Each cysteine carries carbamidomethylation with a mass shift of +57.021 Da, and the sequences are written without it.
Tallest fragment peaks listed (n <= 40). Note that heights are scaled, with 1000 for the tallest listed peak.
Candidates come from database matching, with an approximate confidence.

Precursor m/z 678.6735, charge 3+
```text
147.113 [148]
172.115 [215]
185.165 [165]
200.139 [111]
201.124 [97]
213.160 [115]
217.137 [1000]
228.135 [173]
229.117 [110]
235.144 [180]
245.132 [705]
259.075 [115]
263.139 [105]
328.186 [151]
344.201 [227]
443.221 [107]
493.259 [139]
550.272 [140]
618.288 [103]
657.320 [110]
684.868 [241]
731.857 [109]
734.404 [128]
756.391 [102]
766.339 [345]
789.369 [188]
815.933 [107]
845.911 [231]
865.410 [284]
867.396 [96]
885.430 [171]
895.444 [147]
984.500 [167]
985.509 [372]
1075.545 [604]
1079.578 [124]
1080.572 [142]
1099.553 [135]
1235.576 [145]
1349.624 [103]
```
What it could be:
1) MLVLDLNCPIVSEDCKK: 99%
PTMs: only the fixed ones; Calculated monoisotopic mass: 2032.9996 Da; Precursor mass error: -0.4 ppm; Matched intensity: 64%; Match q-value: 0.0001; Protein match: Innexin (PSYICH_LOCUS11364, A0A9P0CX72); Residues: 140-156; Protein's organism: Psylliodes chrysocephalus; Measured neutral mass: 2032.999 Da; Order taken from the database: M1-L2, P9-I10, S12-K16
Fragment annotation: 147.113 y1+, 185.165 int. LV-CO, 200.139 int. LN-CO, 201.124 int. LD-CO, 213.160 int. LV, 217.137 a2+, 228.135 int. LN, 229.117 int. LD, 245.132 b2+, 328.186 int. VLD, 344.201 b3+, 618.288 y10++, 731.857 y12++, 766.339 y6+, 789.369 y13++, 845.911 y14++, 865.410 y7+, 895.444 y15++, 1075.545 y9+, 1235.576 y10+, 1349.624 y11+

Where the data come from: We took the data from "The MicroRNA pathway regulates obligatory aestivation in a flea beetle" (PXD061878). The sample is from Psylliodes chrysocephalus. Recorded for this sample: material: whole body, adult females (pool of 4). Digestion: trypsin. Fragmentation was carried out by HCD, with Q Exactive as the instrument.